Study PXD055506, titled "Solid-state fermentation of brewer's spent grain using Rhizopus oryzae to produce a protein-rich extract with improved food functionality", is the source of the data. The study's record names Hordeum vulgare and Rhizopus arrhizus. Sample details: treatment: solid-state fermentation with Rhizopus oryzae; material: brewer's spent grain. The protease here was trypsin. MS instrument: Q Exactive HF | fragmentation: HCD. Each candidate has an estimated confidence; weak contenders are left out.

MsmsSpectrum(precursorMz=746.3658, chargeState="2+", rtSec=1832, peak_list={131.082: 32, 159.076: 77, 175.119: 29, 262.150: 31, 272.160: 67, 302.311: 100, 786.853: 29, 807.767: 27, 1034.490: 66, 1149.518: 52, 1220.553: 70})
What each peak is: y1 +R (175.119) | y2 +S (262.150) | y9 (1034.490) | y10 +D (1149.518) | y11 +A (1220.553) | b2 +SA (159.076) | b3 +L (272.160) | a2 (131.082)
Shortlist:
  SALADGNTWNSLSR (good)
PTMs: none | Elemental formula: C62H98N20O23 | Calculated monoisotopic mass: 1490.7114 Da | Precursor mass error: +3.8 ppm | Share of listed intensity explained: 73% | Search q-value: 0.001 | Measured neutral mass: 1490.717 Da | Residues whose order the peaks leave open: S1-A2, G6-L12